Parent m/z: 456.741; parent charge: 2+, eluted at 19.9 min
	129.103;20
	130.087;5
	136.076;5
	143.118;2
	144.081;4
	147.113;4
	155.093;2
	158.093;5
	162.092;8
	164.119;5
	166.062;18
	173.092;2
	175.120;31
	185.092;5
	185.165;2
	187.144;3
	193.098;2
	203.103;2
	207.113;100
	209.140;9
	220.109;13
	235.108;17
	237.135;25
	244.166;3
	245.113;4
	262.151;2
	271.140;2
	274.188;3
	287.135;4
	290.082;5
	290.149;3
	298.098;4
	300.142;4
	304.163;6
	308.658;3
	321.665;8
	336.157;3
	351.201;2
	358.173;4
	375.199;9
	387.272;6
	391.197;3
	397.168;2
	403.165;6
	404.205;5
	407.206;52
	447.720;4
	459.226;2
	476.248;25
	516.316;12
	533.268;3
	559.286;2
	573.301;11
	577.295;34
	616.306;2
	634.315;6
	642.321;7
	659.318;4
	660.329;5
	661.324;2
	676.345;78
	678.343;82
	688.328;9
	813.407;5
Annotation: 175.120 y1+; 274.188 y2+; 387.272 y3+; 516.316 y4+; 676.345 y5+; 813.407 y6+; 407.206 y6++; 237.135 b2+; 397.168 b3+; 158.093 y1-NH3+; 659.318 y5-NH3+; 209.140 a2+; 403.165 int(C[Carbamidomethyl]Q[Deamidated]L)
Hits:
1. VHC[Carbamidomethyl]Q[Deamidated]LVR | 99%
PTMs: carbamidomethylation on C3 and deamidation on Q4 | Monoisotopic mass: 911.4647 Da | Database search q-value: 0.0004 | From protein: Ceramide kinase (CERK, Q8TCT0) | Protein positions: 515-521 | Species: Homo sapiens | Stretches of unproven order: none

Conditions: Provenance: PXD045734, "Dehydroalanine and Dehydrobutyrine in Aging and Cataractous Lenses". The biological material was derived from Homo sapiens. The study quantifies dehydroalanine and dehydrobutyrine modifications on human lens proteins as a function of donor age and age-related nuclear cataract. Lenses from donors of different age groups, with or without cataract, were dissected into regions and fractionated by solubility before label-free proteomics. Sample conditions: material: lens fiber cells; extract: urea-insoluble fraction. The protease here was trypsin. MS instrument: Q Exactive | fragmentation: HCD.